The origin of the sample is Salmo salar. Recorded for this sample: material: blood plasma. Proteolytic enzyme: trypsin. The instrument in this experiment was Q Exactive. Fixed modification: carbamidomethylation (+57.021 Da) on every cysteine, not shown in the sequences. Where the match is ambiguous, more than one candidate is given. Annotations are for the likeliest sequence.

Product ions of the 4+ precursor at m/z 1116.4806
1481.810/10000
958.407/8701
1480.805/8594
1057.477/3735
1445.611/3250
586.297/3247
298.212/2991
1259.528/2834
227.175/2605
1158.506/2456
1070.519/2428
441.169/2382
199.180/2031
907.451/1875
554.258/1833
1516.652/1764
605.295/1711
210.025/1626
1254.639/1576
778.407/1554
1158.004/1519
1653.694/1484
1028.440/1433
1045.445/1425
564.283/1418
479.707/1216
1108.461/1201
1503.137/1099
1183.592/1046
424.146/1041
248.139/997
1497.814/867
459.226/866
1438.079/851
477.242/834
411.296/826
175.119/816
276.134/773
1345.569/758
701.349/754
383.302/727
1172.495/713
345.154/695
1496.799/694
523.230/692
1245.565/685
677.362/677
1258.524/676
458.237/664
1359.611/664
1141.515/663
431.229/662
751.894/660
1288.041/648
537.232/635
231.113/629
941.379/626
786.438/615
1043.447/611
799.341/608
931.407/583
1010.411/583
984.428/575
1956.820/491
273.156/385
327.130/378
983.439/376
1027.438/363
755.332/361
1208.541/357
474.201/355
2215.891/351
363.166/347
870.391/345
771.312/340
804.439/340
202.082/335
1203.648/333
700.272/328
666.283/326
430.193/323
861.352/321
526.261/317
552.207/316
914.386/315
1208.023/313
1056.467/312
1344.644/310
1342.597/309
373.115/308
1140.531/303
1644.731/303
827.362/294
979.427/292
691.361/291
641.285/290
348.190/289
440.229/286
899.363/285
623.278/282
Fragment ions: {"175.119": "y1", "202.082": "int(SGG)", "248.139": "a2", "276.134": "b2", "327.130": "int(PDN)", "345.154": "b3-H2O", "348.190": "int(FSL)", "363.166": "b3", "373.115": "int(PCD)", "441.169": "int(PDNN)", "458.237": "b4-H2O", "459.226": "b4-NH3", "474.201": "int(DCVV)", "479.707": "y7++", "554.258": "int(PDNNI)", "586.297": "y4", "605.295": "b5", "641.285": "int(PDNNIS)", "827.362": "y13++", "861.352": "y6", "914.386": "b8-NH3", "931.407": "b8", "941.379": "y7-NH3", "958.407": "y7", "1027.438": "b9-H2O", "1028.440": "b9-NH3", "1045.445": "b9", "1057.477": "y8", "1108.461": "y18++", "1140.531": "b10-H2O", "1141.515": "b10-NH3", "1158.004": "y19++", "1158.506": "y19++ M+1", "1172.495": "y9", "1245.565": "b11", "1259.528": "y10", "1342.597": "b13-NH3", "1359.611": "b13", "1438.079": "y24++", "1445.611": "y11", "1516.652": "y12", "1644.731": "b16", "1653.694": "y13", "2215.891": "y18"}
Potential peptides:
#1 QFSLEPDNNISGGVEGEDCVVMESNTHAWSDVPCDFTYR picked at isotope +1 65%
#2 QFSLEPDNNISGGVEGEDCVVMESN[+0.9840]THAWSDVPCDFTYR 20%